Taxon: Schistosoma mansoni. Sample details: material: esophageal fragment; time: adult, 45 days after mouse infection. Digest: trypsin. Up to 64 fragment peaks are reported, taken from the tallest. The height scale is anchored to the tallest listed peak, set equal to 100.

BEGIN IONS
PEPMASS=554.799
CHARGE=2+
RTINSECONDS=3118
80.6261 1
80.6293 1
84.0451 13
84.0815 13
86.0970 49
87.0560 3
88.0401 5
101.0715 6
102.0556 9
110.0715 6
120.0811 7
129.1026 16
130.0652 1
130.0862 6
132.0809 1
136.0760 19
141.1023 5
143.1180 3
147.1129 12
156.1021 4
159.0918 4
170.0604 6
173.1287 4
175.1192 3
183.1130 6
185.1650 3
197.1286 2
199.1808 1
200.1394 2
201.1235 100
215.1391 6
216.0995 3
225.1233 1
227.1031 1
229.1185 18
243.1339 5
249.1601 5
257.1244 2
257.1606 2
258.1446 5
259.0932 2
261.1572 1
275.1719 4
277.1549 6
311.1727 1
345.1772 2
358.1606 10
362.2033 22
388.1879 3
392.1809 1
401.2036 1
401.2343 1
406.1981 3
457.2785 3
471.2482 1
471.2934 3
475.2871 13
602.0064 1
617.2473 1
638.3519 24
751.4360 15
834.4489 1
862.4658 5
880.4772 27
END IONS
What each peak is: y1 +K 147.11 | y2 +Q 275.17 | y3 +S 362.20 | y4 +L 475.29 | y5 +Y 638.35 | y6 +L 751.44 | y7 +E 880.48 | b2 +DI 229.12 | b3 +E 358.16 | b4 +L 471.25 | y1-H2O 129.10 | y1-NH3 130.09 | y2-H2O 257.16 | y2-NH3 258.14 | y3-NH3 345.18 | y4-H2O 457.28 | y7-H2O 862.47 | a1 88.04 | a2 201.12 | int. IE-CO 215.14 | int. SQ 216.10 | int. IE-H2O 225.12 | int. IE 243.13 | int. LY-CO 249.16 | int. LY 277.15 | int. ELY-H2O 388.19 | int. ELY 406.20 | immonium E-H2O 84.05 | immonium K-NH3 84.08 | immonium L/I 86.10 | immonium Q 101.07 | immonium E 102.06 | immonium Y 136.08
What it could be: {"DIELYLSQK": "99%"}
PTMs: none | Molecular formula: C50H81N11O17 | Share of listed intensity explained: 84% | Bonds covered: 7 of 8 | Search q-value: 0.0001 | Taxon: Schistosoma mansoni | Observed mass: 1107.583 Da